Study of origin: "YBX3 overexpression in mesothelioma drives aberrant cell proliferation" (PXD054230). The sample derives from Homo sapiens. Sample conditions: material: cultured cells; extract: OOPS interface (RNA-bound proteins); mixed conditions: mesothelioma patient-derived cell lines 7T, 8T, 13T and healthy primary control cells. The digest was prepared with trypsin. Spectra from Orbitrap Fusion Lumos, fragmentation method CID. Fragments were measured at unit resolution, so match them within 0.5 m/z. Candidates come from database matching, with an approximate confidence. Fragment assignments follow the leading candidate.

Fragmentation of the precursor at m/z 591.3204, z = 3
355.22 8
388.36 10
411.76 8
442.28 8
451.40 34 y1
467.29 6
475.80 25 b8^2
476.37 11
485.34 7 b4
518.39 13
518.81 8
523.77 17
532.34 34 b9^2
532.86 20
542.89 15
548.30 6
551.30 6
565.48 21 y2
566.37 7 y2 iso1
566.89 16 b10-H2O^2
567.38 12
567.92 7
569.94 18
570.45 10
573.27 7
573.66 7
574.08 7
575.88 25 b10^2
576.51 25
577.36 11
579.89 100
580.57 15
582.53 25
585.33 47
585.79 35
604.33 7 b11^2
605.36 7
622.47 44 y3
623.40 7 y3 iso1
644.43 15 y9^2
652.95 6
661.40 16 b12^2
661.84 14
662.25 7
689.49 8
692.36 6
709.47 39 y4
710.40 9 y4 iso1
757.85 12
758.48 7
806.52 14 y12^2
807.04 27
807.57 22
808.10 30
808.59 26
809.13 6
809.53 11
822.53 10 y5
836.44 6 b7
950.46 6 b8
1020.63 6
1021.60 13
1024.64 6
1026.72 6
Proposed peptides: {"C(+57.02)PNLTHLNLSGNK(+304.21)": "high, 99%"}
PTMs: carbamidomethylation on C1 and a TMTpro tag on K13
Error: +1.3 ppm
Matched intensity: 33%
From protein: Acidic leucine-rich nuclear phosphoprotein 32 family member A (ANP32A, P39687)
Residues: 87-99
Residues the ladder does not order: P2-L4, T5-L7